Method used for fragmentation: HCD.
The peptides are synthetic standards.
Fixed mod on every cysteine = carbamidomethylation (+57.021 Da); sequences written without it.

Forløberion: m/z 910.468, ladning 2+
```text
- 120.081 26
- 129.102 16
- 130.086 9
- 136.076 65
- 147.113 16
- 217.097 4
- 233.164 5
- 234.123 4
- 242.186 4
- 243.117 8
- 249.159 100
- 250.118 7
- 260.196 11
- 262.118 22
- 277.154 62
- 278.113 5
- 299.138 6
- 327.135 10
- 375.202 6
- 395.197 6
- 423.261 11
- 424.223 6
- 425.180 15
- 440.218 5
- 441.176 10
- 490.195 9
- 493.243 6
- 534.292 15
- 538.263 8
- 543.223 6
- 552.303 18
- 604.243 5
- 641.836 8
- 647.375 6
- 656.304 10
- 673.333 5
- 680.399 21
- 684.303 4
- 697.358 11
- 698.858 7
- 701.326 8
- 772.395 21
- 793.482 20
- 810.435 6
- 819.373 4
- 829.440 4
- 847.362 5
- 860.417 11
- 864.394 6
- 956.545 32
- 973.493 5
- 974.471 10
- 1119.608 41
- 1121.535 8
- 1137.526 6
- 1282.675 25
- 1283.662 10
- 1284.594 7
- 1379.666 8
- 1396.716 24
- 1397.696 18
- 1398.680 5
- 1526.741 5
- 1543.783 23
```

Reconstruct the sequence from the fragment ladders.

From precursor m/z 910.468 and charge 2+, the neutral mass comes to 1818.921 Da.

Here is the y series, read from the C-terminus and starting from water plus a proton (19.018):
y1 147.113: +128.095 = K
y2 260.196: +113.083 = L/I
y3 423.261: +163.065 = Y
y4 552.303: +129.042 = E
y5 680.399: +128.096 = K
y6 793.482: +113.083 = L/I
y7 956.545: +163.063 = Y
y8 1119.608: +163.063 = Y
y9 1282.675: +163.067 = Y
y10 1396.716: +114.041 = N
y11 1543.783: +147.067 = F
MH+ exceeds the last y ion by 276.15, corresponding to a gap, perhaps L/I + Y

Start at 1.007 (a proton) and follow the b series from the N-terminus:
b2 277.154: +276.147 = a gap, perhaps L/I + Y
b3 424.223: +147.069 = F
b4 538.263: +114.040 = N
b5 701.326: +163.063 = Y
b6 864.394: +163.068 = Y

Partial sequence: {276.147}FNYYYLKEYLK. L = Leu or Ile.

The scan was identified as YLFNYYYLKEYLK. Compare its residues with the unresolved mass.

276.147: YL, 276.147 by calculation
Peptide mass: 1818.923 Da (calculated).

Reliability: confident
Matched peaks: a2 = 249.159, immonium Y = 136.076, b2 = 277.154, y8 = 1119.608, y7 = 956.545, immonium F = 120.081, y9 = 1282.675, y10 = 1396.716, y11 = 1543.783, FN internal = 262.118, y11^2+ = 772.395, y5 = 680.399, y6 = 793.482, y4 = 552.303, y1 = 147.113, y1-H2O = 129.102, FNY internal = 425.180, y4-H2O = 534.292, y2 = 260.196, y3 = 423.261, NYY internal = 441.176, YY internal = 327.135, YYY internal = 490.195, y1-NH3 = 130.086, b5 = 701.326, b4 = 538.263, b10-H2O = 1379.666, y9^2+ = 641.836, NY-CO internal = 250.118, y10^2+ = 698.858, LFN internal = 375.202, b3 = 424.223, b6 = 864.394, YY-CO internal = 299.138, b6-NH3 = 847.362, NY internal = 278.113, a5 = 673.333, YYL internal = 440.218, NYYY internal = 604.243, FN-CO internal = 234.123, y2-H2O = 242.186, b5-NH3 = 684.303